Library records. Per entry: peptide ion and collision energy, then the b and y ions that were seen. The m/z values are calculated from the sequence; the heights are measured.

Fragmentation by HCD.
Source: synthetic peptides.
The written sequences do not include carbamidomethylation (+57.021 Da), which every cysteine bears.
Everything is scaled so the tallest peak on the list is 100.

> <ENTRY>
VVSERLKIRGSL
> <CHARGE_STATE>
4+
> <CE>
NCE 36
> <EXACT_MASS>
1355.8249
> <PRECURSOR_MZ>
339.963
925.583[4] <b8>
812.499[3] <b7>
786.520[13] <y7>
673.436[18] <y6>
579.851[100] <y10++>
545.341[19] <y5>
536.335[18] <y9++>
471.814[12] <y8++>
463.295[7] <b8++>
432.257[16] <y4>
415.219[3] <b4>
406.753[5] <b7++>
386.903[2] <y10+++>
219.134[3] <y2>
132.102[8] <y1>

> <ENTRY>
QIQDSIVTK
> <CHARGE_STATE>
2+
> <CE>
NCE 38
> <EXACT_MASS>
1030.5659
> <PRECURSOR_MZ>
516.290
903.515[4] <y8>
790.430[23] <y7>
662.372[37] <y6>
547.345[25] <y5>
460.313[7] <y4>
347.229[61] <y3>
248.160[100] <y2>
242.150[15] <b2>
147.113[66] <y1>

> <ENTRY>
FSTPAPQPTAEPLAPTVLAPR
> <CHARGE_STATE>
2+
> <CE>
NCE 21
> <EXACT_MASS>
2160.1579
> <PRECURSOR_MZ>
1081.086
1890.001[2] <b19>
1818.964[2] <b18>
1705.880[1] <b17>
1657.927[13] <y16>
1560.874[1] <y15>
1432.816[29] <y14>
1408.711[9] <b14>
1337.674[5] <b13>
1335.763[1] <y13>
1234.715[6] <y12>
1163.678[9] <y11>
1127.537[13] <b11>
1034.636[31] <y10>
998.494[5] <b10>
964.036[19] <y19++>
927.457[4] <b9>
913.512[100] <y18++>
829.467[67] <y16++>
824.499[5] <y8>
753.462[25] <y7>
729.357[19] <b7>
716.912[7] <y14++>
555.361[1] <y5>
504.245[11] <b5>
456.293[6] <y4>
343.209[9] <y3>
272.172[14] <y2>
175.119[1] <y1>

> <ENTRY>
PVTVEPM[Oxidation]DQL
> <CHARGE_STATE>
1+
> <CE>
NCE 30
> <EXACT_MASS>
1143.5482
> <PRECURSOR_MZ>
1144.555
1013.461[2] <b9>
885.402[2] <b8>
770.375[2] <b7>
748.318[6] <y6>
623.340[3] <b6>
619.276[100] <y5>
526.287[18] <b5>
522.223[4] <y4>
397.245[8] <b4>
375.187[3] <y3>
298.176[14] <b3>
260.160[3] <y2>
197.128[5] <b2>

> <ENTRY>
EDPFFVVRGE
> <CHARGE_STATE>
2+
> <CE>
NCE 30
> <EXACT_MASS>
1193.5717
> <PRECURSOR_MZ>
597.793
1065.536[2] <y9>
950.509[30] <y8>
853.457[36] <y7>
735.335[2] <b6>
706.388[100] <y6>
636.266[4] <b5>
559.320[64] <y5>
533.272[2] <y9++>
489.198[4] <b4>
475.758[94] <y8++>
460.251[40] <y4>
427.232[2] <y7++>
361.183[13] <y3>
342.130[4] <b3>
245.077[13] <b2>
205.082[2] <y2>